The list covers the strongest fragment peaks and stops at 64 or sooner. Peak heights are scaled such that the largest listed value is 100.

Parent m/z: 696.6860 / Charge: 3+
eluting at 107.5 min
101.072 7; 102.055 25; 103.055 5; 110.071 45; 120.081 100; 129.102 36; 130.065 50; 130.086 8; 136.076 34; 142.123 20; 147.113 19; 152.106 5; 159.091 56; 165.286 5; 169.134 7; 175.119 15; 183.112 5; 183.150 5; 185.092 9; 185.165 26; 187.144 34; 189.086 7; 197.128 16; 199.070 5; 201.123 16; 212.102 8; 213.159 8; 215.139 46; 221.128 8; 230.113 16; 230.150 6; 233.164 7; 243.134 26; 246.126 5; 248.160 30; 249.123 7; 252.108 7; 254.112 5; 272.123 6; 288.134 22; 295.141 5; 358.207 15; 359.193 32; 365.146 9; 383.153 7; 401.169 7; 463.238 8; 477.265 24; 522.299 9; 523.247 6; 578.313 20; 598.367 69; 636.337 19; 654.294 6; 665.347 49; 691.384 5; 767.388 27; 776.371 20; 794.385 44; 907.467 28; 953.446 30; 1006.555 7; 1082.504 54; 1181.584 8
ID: LTGLHNMWEVLESTTQTK (very high, 99%)
Modified residues: none
Calculated mass: 2087.0357 Da
Precursor error: +0.2 ppm
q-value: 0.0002
Source protein: Spectrin beta chain (SPTBN1, A0ABI7VQT8)
Protein's organism: Felis catus
Precursor neutral mass: 2087.036 Da
Peak identities:
101.072 7 (immonium Q); 102.055 25 (immonium E); 103.055 5 (?); 110.071 45 (immonium H); 120.081 100 (?); 129.102 36 (y1-H2O); 130.065 50 (?); 130.086 8 (y1-NH3); 136.076 34 (?); 142.123 20 (?); 147.113 19 (y1); 152.106 5 (?); 159.091 56 (immonium W); 165.286 5 (?); 169.134 7 (?); 175.119 15 (?); 183.112 5 (?); 183.150 5 (?); 185.092 9 (?); 185.165 26 (internal VL-CO); 187.144 34 (a2); 189.086 7 (internal ST); 197.128 16 (b2-H2O); 199.070 5 (?); 201.123 16 (?); 212.102 8 (internal TQ-H2O); 213.159 8 (internal VL); 215.139 46 (b2); 221.128 8 (?); 230.113 16 (internal TQ); 230.150 6 (y2-H2O); 233.164 7 (?); 243.134 26 (internal LE); 246.126 5 (?); 248.160 30 (y2); 249.123 7 (?); 252.108 7 (internal HN); 254.112 5 (?); 272.123 6 (?); 288.134 22 (?); 295.141 5 (?); 358.207 15 (y3-H2O); 359.193 32 (y3-NH3); 365.146 9 (?); 383.153 7 (?); 401.169 7 (?); 463.238 8 (?); 477.265 24 (y4); 522.299 9 (b5); 523.247 6 (?); 578.313 20 (y5); 598.367 69 (?); 636.337 19 (b6); 654.294 6 (?); 665.347 49 (y6); 691.384 5 (?); 767.388 27 (b7); 776.371 20 (y7-H2O); 794.385 44 (y7); 907.467 28 (y8); 953.446 30 (?); 1006.555 7 (y9); 1082.504 54 (b9); 1181.584 8 (b10)

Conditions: Species: Felis catus. Tissue homogenized in 8 M urea, reduced (TCEP), alkylated (iodoacetamide), trypsin digested, C18 cleaned; nanoLC DDA on Q Exactive HF, mostly 4 h gradients, three replicate runs per tissue. Protease used: trypsin. Fragmentation by HCD; spectra measured on Q Exactive HF.